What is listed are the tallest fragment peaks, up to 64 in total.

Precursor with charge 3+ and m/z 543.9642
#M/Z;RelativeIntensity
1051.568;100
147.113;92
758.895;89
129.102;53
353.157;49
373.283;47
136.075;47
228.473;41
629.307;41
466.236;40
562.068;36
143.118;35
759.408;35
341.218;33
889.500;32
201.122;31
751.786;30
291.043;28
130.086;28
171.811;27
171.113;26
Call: IGASHLYNC[+57.0215]LQLLK (probable)
Formula: C73H120N20O20S
Bonds covered: 6 of 13
Source protein: Glycosyltransferase (CCNA_00466, A0A0H3C5G9)
Order not fixed by the main ion series: A3-H5, Y7-Q11
Identified fragments: y8+ = 1051.568, y1+ = 147.113, y13++ = 758.895, y1-H2O+ = 129.102, GASH internal = 353.157, y3+ = 373.283, imm(Y) = 136.075, b11++ = 629.307, b5+ = 466.236, a2+ = 143.118, y1-NH3+ = 130.086, b2+ = 171.113

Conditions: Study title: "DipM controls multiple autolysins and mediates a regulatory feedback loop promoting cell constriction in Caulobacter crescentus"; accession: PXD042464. The sample was prepared from Caulobacter vibrioides. Formaldehyde-crosslinked cells grown in M2G with xylose were lysed (French press, Triton X-100), anti-FLAG magnetic bead pull-down, on-bead trypsin digestion, C18 cleanup, LC-MS/MS on Q Exactive Plus. enzyme=trypsin. Spectra were acquired by HCD fragmentation; the instrument was Q Exactive Plus.